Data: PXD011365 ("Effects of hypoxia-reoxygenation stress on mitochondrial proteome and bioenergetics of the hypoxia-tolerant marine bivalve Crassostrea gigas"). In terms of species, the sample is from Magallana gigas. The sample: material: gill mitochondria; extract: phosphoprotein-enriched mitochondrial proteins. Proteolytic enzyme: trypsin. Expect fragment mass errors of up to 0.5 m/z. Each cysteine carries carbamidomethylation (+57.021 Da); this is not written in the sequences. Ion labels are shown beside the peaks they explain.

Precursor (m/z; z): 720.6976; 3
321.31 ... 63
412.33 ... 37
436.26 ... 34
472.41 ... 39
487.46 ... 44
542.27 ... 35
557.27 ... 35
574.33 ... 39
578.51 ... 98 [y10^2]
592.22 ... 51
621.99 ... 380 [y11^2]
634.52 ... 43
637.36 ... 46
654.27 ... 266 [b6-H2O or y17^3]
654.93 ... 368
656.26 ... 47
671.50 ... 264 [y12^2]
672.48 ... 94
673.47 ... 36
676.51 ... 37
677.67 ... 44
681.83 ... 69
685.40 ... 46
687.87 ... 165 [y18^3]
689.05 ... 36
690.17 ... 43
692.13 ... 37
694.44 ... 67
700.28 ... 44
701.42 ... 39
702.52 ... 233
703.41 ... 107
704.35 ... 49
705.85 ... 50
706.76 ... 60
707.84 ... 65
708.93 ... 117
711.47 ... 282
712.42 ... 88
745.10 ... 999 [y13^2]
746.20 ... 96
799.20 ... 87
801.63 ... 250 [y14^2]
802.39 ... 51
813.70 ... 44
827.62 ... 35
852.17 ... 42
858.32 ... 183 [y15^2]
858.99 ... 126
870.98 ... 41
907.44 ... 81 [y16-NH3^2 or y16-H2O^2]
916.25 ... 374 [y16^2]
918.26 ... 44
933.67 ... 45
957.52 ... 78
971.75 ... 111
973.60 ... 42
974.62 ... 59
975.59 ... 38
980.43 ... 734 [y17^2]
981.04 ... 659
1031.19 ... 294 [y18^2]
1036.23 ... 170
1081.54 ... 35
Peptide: VTEDNIFVSPDQNTVEKPK, probability 0.99
Monoisotopic mass: 2159.0746 Da | Matched intensity: 49% | Cleavages seen: 9 of 18 | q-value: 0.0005 | Measured neutral mass: 2159.071 Da | Order taken from the database: P10-K19